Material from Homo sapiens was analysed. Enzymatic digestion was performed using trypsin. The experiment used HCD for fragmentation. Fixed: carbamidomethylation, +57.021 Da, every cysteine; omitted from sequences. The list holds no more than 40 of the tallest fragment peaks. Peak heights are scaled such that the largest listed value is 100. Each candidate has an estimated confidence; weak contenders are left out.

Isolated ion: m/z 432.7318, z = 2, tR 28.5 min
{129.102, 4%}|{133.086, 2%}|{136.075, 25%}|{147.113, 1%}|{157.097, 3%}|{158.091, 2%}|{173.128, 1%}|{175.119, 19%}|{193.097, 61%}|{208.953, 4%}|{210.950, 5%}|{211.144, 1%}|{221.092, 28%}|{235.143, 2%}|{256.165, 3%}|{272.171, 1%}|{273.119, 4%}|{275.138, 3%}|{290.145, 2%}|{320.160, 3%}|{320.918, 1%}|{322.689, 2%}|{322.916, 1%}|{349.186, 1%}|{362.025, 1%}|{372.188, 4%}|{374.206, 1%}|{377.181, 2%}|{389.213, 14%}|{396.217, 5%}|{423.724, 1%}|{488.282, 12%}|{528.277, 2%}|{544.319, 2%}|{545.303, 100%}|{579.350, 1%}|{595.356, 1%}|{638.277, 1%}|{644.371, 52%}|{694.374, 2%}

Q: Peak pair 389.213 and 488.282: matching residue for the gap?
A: gap=99.069; residue=valine (V); residue mass=99.068

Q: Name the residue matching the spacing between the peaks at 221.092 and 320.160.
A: The spacing of 99.068 matches valine (V), whose residue mass is 99.068.

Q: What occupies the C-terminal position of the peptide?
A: Arginine (R)

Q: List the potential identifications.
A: {"GYVGVVN(+0.98)R": "almost certain"}

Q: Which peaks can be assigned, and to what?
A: int. VG-CO at 129.102; immonium Y at 136.075; int. VG at 157.097; y1-NH3 at 158.091; y1 at 175.119; a2 at 193.097; b2 at 221.092; int. VGV at 256.165; y2-NH3 at 273.119; y2 at 290.145; b3 at 320.160; y6^2 at 322.689; a4 at 349.186; y3-NH3 at 372.188; b4 at 377.181; y3 at 389.213; parent-H2O^2 at 423.724; y4 at 488.282; y5-NH3 at 528.277; y5 at 545.303; y6 at 644.371